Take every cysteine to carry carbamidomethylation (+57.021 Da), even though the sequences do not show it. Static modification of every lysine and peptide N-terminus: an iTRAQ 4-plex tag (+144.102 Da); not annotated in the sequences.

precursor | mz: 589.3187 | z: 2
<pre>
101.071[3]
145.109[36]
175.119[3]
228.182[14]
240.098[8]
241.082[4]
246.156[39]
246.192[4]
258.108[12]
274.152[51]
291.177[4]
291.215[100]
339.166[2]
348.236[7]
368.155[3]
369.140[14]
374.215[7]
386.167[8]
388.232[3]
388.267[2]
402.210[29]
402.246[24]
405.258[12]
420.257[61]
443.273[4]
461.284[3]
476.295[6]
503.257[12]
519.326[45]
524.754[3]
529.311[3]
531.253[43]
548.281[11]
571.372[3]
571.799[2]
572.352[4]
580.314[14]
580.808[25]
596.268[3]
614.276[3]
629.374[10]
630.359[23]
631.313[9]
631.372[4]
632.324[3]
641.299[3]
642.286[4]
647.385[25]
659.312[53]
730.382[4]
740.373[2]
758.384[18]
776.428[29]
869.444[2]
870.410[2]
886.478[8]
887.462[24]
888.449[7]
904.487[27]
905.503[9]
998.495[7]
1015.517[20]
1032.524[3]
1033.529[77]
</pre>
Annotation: 101.071 [imm(Q)]; 145.109 [cleaved tag]; 240.098 [internal QE-H2O]; 246.156 [a1]; 258.108 [internal QE]; 274.152 [b1]; 291.215 [y1]; 368.155 [internal QEQ-H2O]; 374.215 [a2]; 386.167 [internal QEQ]; 402.210 [b2]; 402.246 [y2-H2O]; 420.257 [y2]; 503.257 [a3]; 519.326 [y3]; 531.253 [b3]; 580.314 [parent-H2O^2]; 580.808 [parent-NH3^2]; 629.374 [y4-H2O]; 630.359 [y4-NH3]; 631.313 [a4]; 641.299 [b4-H2O]; 642.286 [b4-NH3]; 647.385 [y4]; 659.312 [b4]; 730.382 [a5]; 740.373 [b5-H2O]; 758.384 [b5]; 776.428 [y5]; 886.478 [y6-H2O]; 887.462 [y6-NH3]; 904.487 [y6]
Best hit: EQEQVEK
Confidence: 99%
Also possible: -
Mods: only the fixed ones | Theoretical neutral mass: 1176.6230 Da | Precursor error: -0.1 ppm | Source protein: Sperm surface protein Sp17 (Spa17, Q62252) | Observed mass: 1176.623 Da | Residues the ladder does not order: none

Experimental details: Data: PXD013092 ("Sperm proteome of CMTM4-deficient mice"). The biological material was derived from Mus musculus. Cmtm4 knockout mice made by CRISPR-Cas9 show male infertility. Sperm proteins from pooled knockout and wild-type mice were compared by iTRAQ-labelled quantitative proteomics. Sample conditions: material: sperm; itraq mix: Cmtm4 knockout and wild type. Proteins were subjected to digestion with trypsin. MS used: Q Exactive.